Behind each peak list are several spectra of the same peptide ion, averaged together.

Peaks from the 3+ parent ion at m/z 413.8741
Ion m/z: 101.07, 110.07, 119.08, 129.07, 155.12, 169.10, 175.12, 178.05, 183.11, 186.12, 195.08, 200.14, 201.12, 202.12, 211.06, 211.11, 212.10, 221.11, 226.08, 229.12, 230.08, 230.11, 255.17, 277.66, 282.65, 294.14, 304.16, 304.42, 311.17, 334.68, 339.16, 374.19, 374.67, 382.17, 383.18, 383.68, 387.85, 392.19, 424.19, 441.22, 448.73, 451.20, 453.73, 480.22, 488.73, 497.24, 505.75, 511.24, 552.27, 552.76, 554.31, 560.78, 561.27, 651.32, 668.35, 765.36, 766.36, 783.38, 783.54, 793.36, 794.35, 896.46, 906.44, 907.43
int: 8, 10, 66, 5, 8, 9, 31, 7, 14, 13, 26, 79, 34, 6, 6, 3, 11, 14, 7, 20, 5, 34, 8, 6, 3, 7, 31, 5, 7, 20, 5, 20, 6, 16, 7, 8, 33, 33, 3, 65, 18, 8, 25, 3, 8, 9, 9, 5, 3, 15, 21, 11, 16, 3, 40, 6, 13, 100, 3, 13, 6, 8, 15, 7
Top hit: TQNIDNLHER
Chance of being right: 0.99
Modifications: none
Chemical formula: C50H82N18O19
Calculated monoisotopic mass: 1238.6004 Da
Protein: NAD-dependent protein deacylase (cobB, P75960)
Protein's organism: Escherichia coli
Residues the ladder does not order: T1-Q2
What each peak is:
101.07	immonium Q
110.07	immonium H
175.12	y1
201.12	ID-CO internal
202.12	a2
212.10	b2-H2O
221.11	y3++
229.12	ID internal
230.08	DN internal
230.11	b2
277.66	y4++
304.16	y2
334.68	y5++
383.18	y6-H2O++
383.68	y6-NH3++
392.19	y6++
424.19	y3-NH3
441.22	y3
448.73	y7++
480.22	DNLH internal
497.24	y8-NH3++
505.75	y8++
554.31	y4
560.78	y9-H2O++
561.27	y9-NH3++
651.32	y5-NH3
668.35	y5
765.36	y6-H2O
766.36	y6-NH3
783.38	y6
896.46	y7

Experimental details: Source species: Escherichia coli. Dissociation method: HCD.